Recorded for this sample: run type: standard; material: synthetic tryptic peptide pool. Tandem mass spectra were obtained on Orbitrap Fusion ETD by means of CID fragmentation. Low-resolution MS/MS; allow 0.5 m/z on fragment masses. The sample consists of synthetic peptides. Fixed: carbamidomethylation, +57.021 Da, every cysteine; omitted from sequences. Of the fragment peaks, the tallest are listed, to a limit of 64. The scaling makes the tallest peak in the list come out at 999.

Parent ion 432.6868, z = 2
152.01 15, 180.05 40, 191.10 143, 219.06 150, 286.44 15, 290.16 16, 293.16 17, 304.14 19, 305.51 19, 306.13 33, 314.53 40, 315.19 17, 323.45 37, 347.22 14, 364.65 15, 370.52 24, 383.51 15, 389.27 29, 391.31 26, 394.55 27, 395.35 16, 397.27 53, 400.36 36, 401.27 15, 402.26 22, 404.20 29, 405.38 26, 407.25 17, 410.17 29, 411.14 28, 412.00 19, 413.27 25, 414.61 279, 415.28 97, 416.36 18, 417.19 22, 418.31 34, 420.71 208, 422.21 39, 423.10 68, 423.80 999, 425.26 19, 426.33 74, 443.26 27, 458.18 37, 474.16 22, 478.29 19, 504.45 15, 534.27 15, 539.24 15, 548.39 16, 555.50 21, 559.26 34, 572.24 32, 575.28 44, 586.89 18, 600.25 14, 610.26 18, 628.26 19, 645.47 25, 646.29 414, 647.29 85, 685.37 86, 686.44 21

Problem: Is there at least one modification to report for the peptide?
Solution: The answer is no.

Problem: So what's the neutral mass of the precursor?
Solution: First m/z − 1.00728, then × 2: 863.359 Da.

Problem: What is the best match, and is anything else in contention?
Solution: AFSTCAAH
Certainty: 98%
Runners-up: none close

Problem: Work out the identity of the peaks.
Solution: a2 = 191.10, b2 = 219.06, b3 = 306.13, b4-H2O = 389.27, parent-H2O++ = 423.80, y4 = 458.18, y5 = 559.26, y6 = 646.29, y6 M+1 = 647.29

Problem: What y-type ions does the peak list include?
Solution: y4, y5 and y6.